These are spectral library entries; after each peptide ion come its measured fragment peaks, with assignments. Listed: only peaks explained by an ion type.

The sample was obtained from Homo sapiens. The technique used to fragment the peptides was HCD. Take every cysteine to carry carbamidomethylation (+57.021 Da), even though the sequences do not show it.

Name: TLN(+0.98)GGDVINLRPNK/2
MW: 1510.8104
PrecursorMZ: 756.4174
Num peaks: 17
129.104 11 y1-H2O
187.146 100 a2
215.142 15 b2
330.166 6 b3
345.108 11 int. N(+0.98)GGD
358.213 27 y3
514.319 11 y4
591.839 27 y11²⁺
649.356 76 y12²⁺
705.905 16 y13²⁺
741.437 57 y6
854.522 51 y7
953.598 21 y8
1125.646 10 y10
1154.637 10 b11
1182.682 38 y11
1297.711 84 y12
Probability correct: 99%

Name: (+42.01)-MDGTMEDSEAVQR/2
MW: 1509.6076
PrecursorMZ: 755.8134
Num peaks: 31
101.072 5 imm Q
102.056 8 imm E
104.053 30 imm M
112.088 5 imm R-NH3
146.064 28 a1
173.057 12 int. DG
174.059 40 b1
175.119 43 y1
256.093 18 int. DGT-H2O
261.090 9 a2
274.104 26 int. DGT
286.150 4 y2-NH3
289.086 35 b2
303.179 40 y2
346.108 31 b3
402.247 19 y3
429.146 52 b4-H2O
447.156 33 b4
473.287 24 y4
532.744 5 y9²⁺
560.188 15 b5-H2O
602.331 14 y5
660.286 9 y12-H2O²⁺
689.357 45 y6
804.385 70 y7
915.415 17 y8-H2O
933.428 100 y8
1064.468 75 y9
1222.542 9 y11
1319.564 8 y12-H2O
1337.566 5 y12
Probability correct: 99%

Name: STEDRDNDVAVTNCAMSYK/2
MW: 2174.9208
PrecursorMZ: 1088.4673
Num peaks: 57
129.102 28 y1-H2O
130.086 17 y1-NH3
133.043 9 imm C(cam)
136.076 20 imm Y
147.113 47 y1
216.098 12 int. TN
232.075 7 int. CA
275.081 9 int. NC
292.165 9 y2-H2O
310.176 62 y2
346.117 12 int. NCA
363.116 5 int. CAM
376.128 16 int. TNC
379.197 5 y3-H2O
397.208 80 y3
447.165 13 int. TNCA
501.204 5 int. DRDN
528.248 45 y4
552.233 12 b10²⁺
589.258 10 b5
599.285 28 y5
601.770 5 b11²⁺
643.287 5 b12-H2O²⁺
652.289 7 b12²⁺
704.284 20 b6
759.316 21 y6
789.326 12 b14²⁺
818.326 9 b7
872.393 6 y15²⁺
873.358 21 y7
915.345 5 b8-H2O
916.324 7 b8-NH3
929.908 9 y16²⁺
933.354 100 b8
974.406 47 y8
1032.421 36 b9
1073.474 18 y9
1075.463 10 a10
1079.464 10 precursor-H2O²⁺
1079.959 15 precursor-NH3²⁺
1103.459 71 b10
1144.511 20 y10
1174.532 44 a11
1202.527 93 b11
1243.587 14 y11
1275.578 6 a12
1285.567 10 b12-H2O
1303.575 25 b12
1389.631 5 a13
1417.618 27 b13
1549.648 11 a14
1577.649 9 b14
1620.690 17 a15
1648.683 16 b15
1751.726 13 a16
1779.717 8 b16
1866.766 6 b17
Probability correct: 99%

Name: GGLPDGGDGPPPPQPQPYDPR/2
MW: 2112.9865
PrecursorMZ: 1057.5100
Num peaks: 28
175.122 3 y1
213.089 2 int. PD
255.148 1 y2-NH3
270.114 1 int. PDG
272.176 100 y2
387.207 2 y3
442.166 14 int. PDGGD
517.286 2 int. PPPPQ
647.323 22 y5
669.292 3 b8
694.862 9 y12²⁺
708.302 5 b9-H2O
723.372 2 y13²⁺
726.320 2 b9
805.354 3 b10-H2O
823.373 6 b10
872.440 30 y7
902.417 2 b11-H2O
920.417 5 b11
935.440 3 y18-NH3²⁺
943.952 21 y18²⁺
1020.492 11 y20-NH3²⁺
1097.551 12 y9
1194.621 14 y10
1242.594 9 b14
1291.658 21 y11
1388.717 11 y12
1842.870 10 b19
Probability correct: 99%

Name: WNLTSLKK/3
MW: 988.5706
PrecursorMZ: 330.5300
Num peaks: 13
129.103 100 y1-H2O
130.087 20 y1-NH3
147.113 34 y1
159.092 100 imm W
257.200 9 y2-H2O
275.209 30 y2
284.104 29 b2-NH3
324.856 46 precursor-NH3³⁺
388.292 13 y3
393.741 10 y7-NH3²⁺
402.252 6 y7²⁺
475.325 60 y4
576.374 78 y5
Probability correct: 90%